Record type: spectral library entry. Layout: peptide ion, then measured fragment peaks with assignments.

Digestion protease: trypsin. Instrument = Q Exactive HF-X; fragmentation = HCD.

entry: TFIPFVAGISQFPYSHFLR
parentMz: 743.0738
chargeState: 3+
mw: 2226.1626
peak_list:
  101.073: 5  # Q immonium
  120.082: 18  # F immonium
  133.088: 27
  171.115: 3  # int VA
  175.121: 7  # y1
  177.115: 9
  201.127: 3  # int IS
  216.101: 5  # int SQ
  217.136: 19  # int PF-CO
  221.131: 79  # a2
  228.137: 3  # int VAG
  245.131: 40  # int PF
  249.126: 100  # b2
  288.207: 3  # y2
  300.908: 3
  300.950: 12
  313.225: 2
  329.184: 3  # int ISQ
  344.201: 24  # b3-H2O
  362.211: 9  # b3
  387.245: 3
  415.238: 9  # int PFVA
  419.206: 3
  435.278: 5  # y3
  444.267: 5
  460.246: 12  # y7 2+
  472.262: 14  # int PFVAG
  533.786: 3  # y8 2+
  557.350: 6
  559.289: 2
  572.336: 5  # y4
  581.840: 3
  585.344: 11  # int PFVAGI
  604.315: 2
  622.669: 5  # y16 3+
  623.005: 8  # y16 3+ M+1
  641.329: 7  # y10 2+
  659.369: 6  # y5
  672.387: 2
  715.373: 3
  725.345: 11
  726.381: 10  # y12 2+
  761.905: 11  # y13 2+
  800.437: 5
  811.442: 10  # y14 2+
  811.939: 13  # y14 2+ M+1
  822.441: 4  # y6
  884.978: 3  # y15 2+
  885.479: 6
  919.489: 49  # y7
  925.477: 3
  933.503: 24  # y16 2+
  934.001: 32  # y16 2+ M+1
  947.502: 3
  990.043: 2  # y17 2+
  1066.557: 17  # y8
  1194.613: 7  # y9
  1281.655: 23  # y10
  1451.751: 8  # y12
  1452.777: 8
  1453.756: 4
  1522.807: 7  # y13
  1523.789: 7
  1524.772: 3
Confidence: secure

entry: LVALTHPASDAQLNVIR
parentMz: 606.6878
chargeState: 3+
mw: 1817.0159
peak_list:
  110.073: 85  # H immonium
  120.082: 5
  129.104: 6
  136.077: 5
  136.089: 4
  138.068: 6
  147.114: 4
  164.084: 5
  173.131: 4
  175.122: 10  # y1
  181.111: 35
  185.167: 43  # a2
  204.137: 3
  209.106: 100
  213.162: 17  # b2
  218.153: 8
  231.115: 3
  232.143: 6
  239.117: 6
  248.117: 6
  296.138: 6
  315.168: 4
  333.181: 5
  378.133: 4
  395.245: 6
  405.230: 4
  410.185: 4
  423.240: 9  # int ALTH
  495.273: 4
  501.320: 6  # y4
  523.269: 7
  524.256: 5
  541.352: 22
  588.340: 4
  588.831: 4
  592.332: 4  # y11 2+
  596.841: 5
  597.341: 35
  609.333: 4
  614.407: 5  # y5
  651.855: 5  # y12-H2O 2+
  660.864: 7  # y12 2+
  670.340: 8
  688.428: 13
  689.425: 16
  738.375: 7
  794.935: 3  # y15-NH3 2+
  801.513: 4
  802.512: 8
  803.448: 21  # y15 2+
  810.424: 4
  813.503: 4  # y7
  852.983: 3  # y16 2+
  881.469: 3
  915.556: 6
  916.555: 12
  938.507: 3
  985.577: 7
  1002.585: 29
  1003.588: 70
  1073.622: 11
  1074.626: 36
  1086.601: 3  # y10
  1183.656: 30  # y11
Confidence: secure

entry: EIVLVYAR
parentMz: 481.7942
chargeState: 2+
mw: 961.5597
peak_list:
  102.056: 5  # a1
  110.073: 4
  120.082: 15
  129.067: 7
  129.104: 11
  130.088: 5
  136.077: 5  # Y immonium
  143.119: 3
  147.115: 8
  158.095: 4  # y1-NH3
  169.099: 7
  169.135: 8
  175.121: 27  # y1
  177.104: 15
  183.152: 5
  185.167: 28  # int IV-CO
  187.074: 4
  187.110: 9
  187.146: 7
  197.131: 24
  199.183: 8
  211.147: 5
  213.162: 17  # int IV
  215.107: 10
  215.142: 100  # a2
  225.126: 11  # b2-H2O
  227.178: 5
  229.132: 5  # y2-NH3
  233.134: 8
  243.137: 36  # b2
  246.159: 8  # y2
  271.180: 5
  290.189: 16
  296.201: 5
  300.159: 7
  302.102: 11
  324.196: 19  # b3-H2O
  326.175: 6
  342.207: 11  # b3
  391.198: 14
  392.200: 15  # y3-NH3
  393.254: 4
  409.225: 52  # y3
  409.285: 4
  413.244: 5
  415.186: 9
  437.282: 7  # b4-H2O
  449.773: 5
  504.283: 15
  505.286: 18
  508.294: 77  # y4
  527.275: 21
  617.368: 5
  618.373: 8
  621.380: 83  # y5
  626.345: 22
  644.370: 13
  702.413: 6
  717.422: 4  # b6
  718.420: 6
  719.421: 16
  720.448: 71  # y6
  739.430: 24
  852.514: 8
Confidence: secure

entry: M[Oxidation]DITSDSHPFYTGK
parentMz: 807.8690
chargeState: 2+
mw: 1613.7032
peak_list:
  129.104: 24  # y1-H2O
  130.088: 8  # y1-NH3
  136.078: 7  # Y immonium
  147.115: 24  # y1
  167.022: 19
  185.131: 26
  199.075: 8  # b2-CH4SO
  204.137: 30  # y2
  210.028: 33
  217.067: 10
  219.152: 7
  263.073: 80  # b2
  284.128: 8
  284.166: 8
  298.216: 43
  305.186: 42  # y3
  310.180: 76
  312.160: 20  # b3-CH4SO
  314.178: 17
  348.161: 19  # a3
  358.147: 7  # b3-H2O
  361.144: 73
  364.155: 9
  369.254: 37
  376.158: 98  # b3
  385.215: 38
  413.209: 9  # b4-CH4SO
  421.212: 21
  439.224: 33
  459.195: 10  # b4-H2O
  468.251: 21  # y4
  470.303: 15
  477.204: 17  # b4
  498.298: 54
  510.263: 61
  548.279: 27
  615.329: 7
  616.343: 8
  620.291: 15  # y11 2+
  623.350: 25
  633.377: 8
  661.366: 16
  676.836: 22  # y12 2+
  694.377: 8
  712.376: 100  # y6
  766.862: 9
  775.869: 51  # parent-CH4SO 2+
  789.466: 8
  798.867: 12  # parent-H2O 2+
  799.377: 13
  839.363: 8  # b8-CH4SO
  849.440: 11  # y7
  875.360: 9
  885.352: 9  # b8-H2O
  903.361: 18  # b8
  936.466: 27  # y8
  1043.586: 16
  1051.497: 17  # y9
  1138.530: 41  # y10
  1221.565: 9  # y11-H2O
  1239.580: 79  # y11
  1252.576: 13
  1253.584: 39
  1352.665: 12  # y12
Confidence: secure

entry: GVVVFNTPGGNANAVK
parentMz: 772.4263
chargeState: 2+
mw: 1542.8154
peak_list:
  120.083: 7  # F immonium
  129.104: 30  # a2
  130.088: 4  # y1-NH3
  136.077: 4
  147.115: 12  # y1
  157.099: 16  # b2
  171.151: 10  # int VV-CO
  199.146: 8  # int VV
  201.126: 6
  210.028: 4
  211.147: 18
  216.101: 6  # int NT
  219.152: 6  # int VF-CO
  230.153: 5
  246.184: 4  # y2
  247.148: 6  # int VF
  256.169: 100  # b3
  262.121: 6  # int FN
  304.169: 6
  317.222: 4  # y3
  327.243: 11  # a4
  355.238: 27  # b4
  358.216: 8
  361.191: 5  # int VFN
  363.170: 8  # int FNT
  375.243: 6
  403.239: 13
  414.230: 5  # y9 2+
  431.269: 5  # y4
  455.746: 5  # y10-H2O 2+
  457.292: 5
  462.240: 4  # int VFNT
  474.315: 5  # a5
  502.308: 9  # b5
  513.266: 4  # y11-NH3 2+
  565.242: 4
  582.271: 5
  586.305: 4  # y12-H2O 2+
  601.306: 6
  616.349: 4  # b6
  636.336: 6  # y13-NH3 2+
  673.374: 4  # y7
  674.390: 5
  681.344: 6
  700.386: 6
  715.399: 5
  717.406: 4  # b7
  730.388: 7  # y8
  745.434: 5
  755.367: 6
  810.427: 7  # y9-NH3
  827.447: 92  # y9
  928.497: 22  # b10
  1023.446: 6
  1024.514: 7
  1025.517: 11  # b11-NH3
  1026.506: 6
  1042.541: 29  # b11
  1048.583: 6
  1158.632: 7
  1171.602: 4  # y12-H2O
  1172.589: 9  # y12-NH3
  1189.611: 31  # y12
  1288.681: 8  # y13
Confidence: secure

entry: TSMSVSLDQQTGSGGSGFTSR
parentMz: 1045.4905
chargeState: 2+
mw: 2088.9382
peak_list:
  104.055: 28  # M immonium
  175.121: 22  # y1
  189.089: 20  # b2
  210.028: 18
  219.082: 12  # int SM
  262.155: 28  # y2
  288.104: 10
  300.143: 11
  302.120: 26  # b3-H2O
  320.133: 12  # b3
  321.161: 8
  339.170: 26
  357.181: 19  # int LDQ
  363.203: 40  # y3
  371.145: 9
  387.177: 9
  389.154: 63  # b4-H2O
  407.165: 32  # b4
  426.204: 8
  444.213: 11  # int SLDQ
  460.226: 15
  470.212: 31
  478.240: 12  # a5
  484.232: 8
  488.224: 37  # b5-H2O
  506.236: 11  # b5
  510.274: 9  # y4
  557.240: 15
  567.297: 29  # y5
  571.262: 18
  575.253: 12  # b6-H2O
  593.262: 9  # b6
  616.313: 12
  654.326: 20  # y6
  670.331: 15
  688.343: 7  # b7-H2O
  711.350: 22  # y7
  712.343: 8
  752.376: 8
  768.373: 51  # y8
  821.381: 10  # b8
  855.406: 29  # y9
  912.428: 96  # y10
  914.423: 9
  929.987: 12
  1013.478: 100  # y11
  1027.495: 7
  1028.496: 10
  1036.992: 8
  1123.533: 8  # y12-H2O
  1124.518: 12  # y12-NH3
  1141.537: 55  # y12
  1252.579: 17  # y13-NH3
  1269.597: 50  # y13
  1271.587: 9
  1296.729: 9
  1367.613: 9
  1384.625: 79  # y14
  1458.723: 11
  1497.718: 34  # y15
  1567.727: 10  # y16-NH3
  1584.744: 88  # y16
  1683.794: 9
  1684.835: 8
Confidence: secure